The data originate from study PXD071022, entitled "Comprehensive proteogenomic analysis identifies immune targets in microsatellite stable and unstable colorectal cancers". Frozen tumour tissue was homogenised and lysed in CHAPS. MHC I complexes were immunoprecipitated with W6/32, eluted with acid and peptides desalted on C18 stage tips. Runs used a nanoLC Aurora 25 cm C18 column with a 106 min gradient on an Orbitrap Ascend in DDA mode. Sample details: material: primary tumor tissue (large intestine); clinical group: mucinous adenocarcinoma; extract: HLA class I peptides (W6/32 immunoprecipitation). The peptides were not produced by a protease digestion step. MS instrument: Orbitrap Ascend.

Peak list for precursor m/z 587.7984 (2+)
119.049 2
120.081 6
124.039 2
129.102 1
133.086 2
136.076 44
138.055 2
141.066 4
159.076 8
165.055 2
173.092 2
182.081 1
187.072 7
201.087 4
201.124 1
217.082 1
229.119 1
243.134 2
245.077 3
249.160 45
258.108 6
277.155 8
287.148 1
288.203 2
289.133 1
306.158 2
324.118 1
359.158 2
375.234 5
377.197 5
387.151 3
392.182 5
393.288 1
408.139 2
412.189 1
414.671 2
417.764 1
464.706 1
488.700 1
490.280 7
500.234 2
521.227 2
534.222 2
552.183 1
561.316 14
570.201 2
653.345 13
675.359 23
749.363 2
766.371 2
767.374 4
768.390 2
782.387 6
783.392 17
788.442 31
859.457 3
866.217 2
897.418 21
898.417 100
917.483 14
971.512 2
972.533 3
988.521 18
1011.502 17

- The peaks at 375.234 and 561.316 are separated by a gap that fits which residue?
  A difference of 186.082 is observed; it matches tryptophan (W), residue mass 186.079.

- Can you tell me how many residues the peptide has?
  Residue count: 10.

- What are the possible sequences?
  GEAELNWSRL
ID confidence: 0.99

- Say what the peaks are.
  a2 = 159.076, b2 = 187.072, b3 = 258.108, y2 = 288.203, a4 = 359.158, y3 = 375.234, b4 = 387.151, b5 = 500.234, y4 = 561.316, y5 = 675.359, y6 = 788.442, y7 = 917.483, y8 = 988.521
Likely also present: YLDEYIARM (2+, m/z 587.29): b2 = 277.155, y2 = 306.158, y3 = 377.197, b3 = 392.182, y4 = 490.280, b4 = 521.227, y5 = 653.345, y6 = 782.387, y7 = 897.418